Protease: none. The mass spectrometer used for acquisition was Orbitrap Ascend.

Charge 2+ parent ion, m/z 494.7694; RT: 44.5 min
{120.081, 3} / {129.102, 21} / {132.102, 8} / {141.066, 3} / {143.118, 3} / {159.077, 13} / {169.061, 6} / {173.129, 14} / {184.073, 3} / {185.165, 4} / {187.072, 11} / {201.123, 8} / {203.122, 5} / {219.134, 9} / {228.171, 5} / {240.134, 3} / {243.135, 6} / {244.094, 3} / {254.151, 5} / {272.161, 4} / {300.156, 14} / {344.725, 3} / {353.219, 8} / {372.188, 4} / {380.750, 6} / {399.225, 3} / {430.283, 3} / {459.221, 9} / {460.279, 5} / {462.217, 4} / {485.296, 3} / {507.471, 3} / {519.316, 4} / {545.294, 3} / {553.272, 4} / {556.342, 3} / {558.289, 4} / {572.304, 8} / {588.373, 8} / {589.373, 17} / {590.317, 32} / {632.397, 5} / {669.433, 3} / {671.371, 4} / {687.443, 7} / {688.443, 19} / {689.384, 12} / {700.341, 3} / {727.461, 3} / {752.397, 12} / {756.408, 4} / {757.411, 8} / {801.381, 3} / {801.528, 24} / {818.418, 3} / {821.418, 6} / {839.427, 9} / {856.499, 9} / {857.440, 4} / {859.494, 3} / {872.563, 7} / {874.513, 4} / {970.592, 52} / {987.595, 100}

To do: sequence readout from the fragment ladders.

For precursor m/z 494.7694 and charge 2+: neutral mass 987.524 Da.

y series, C-terminal end first, starting from the mass of water plus a proton (19.018):
y1 132.102: +113.084 = L/I
y2 219.134: +87.032 = S
y4 462.217: +243.083 = a mass that would fit D + Q, or E + N, or G + W
y5 590.317: +128.100 = K
y6 689.384: +99.067 = V
y8 859.494: +170.110 = a mass that would fit A + V, or G + L/I
Gap from the last y ion to MH+: 129.04 = E

b ions: N-terminus first, starting mass one proton (1.007):
b(n) 187.072: +186.065 = a mass that would fit W, or A + D, or E + G
b(n) 300.156: +113.084 = L/I
b(n) 399.225: +99.069 = V
b(n) 857.440: +458.215 = a gap (residues unknown)
End of the b ladder to MH+ - H2O: 113.08 = L/I

Across the two ladders, b 187.072 to the complement of y 859.494: 57.03 = G

Partial sequence: EGLVK<gap 243.083>SL. I and L are not distinguished.

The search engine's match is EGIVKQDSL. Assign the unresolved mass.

243.083 = QD (calculated 243.086)
Calculated mass 987.524 Da; observed 987.524 Da.

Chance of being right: 99%
Ion assignments: 132.102 y1, 159.077 a2, 169.061 b2-H2O, 187.072 b2, 201.123 y2-H2O, 219.134 y2, 272.161 a3, 300.156 b3, 372.188 KQD internal, 399.225 b4, 459.221 KQDS internal, 462.217 y4, 572.304 y5-H2O, 590.317 y5, 671.371 y6-H2O, 689.384 y6, 752.397 b7-H2O, 839.427 b8-H2O, 857.440 b8, 859.494 y8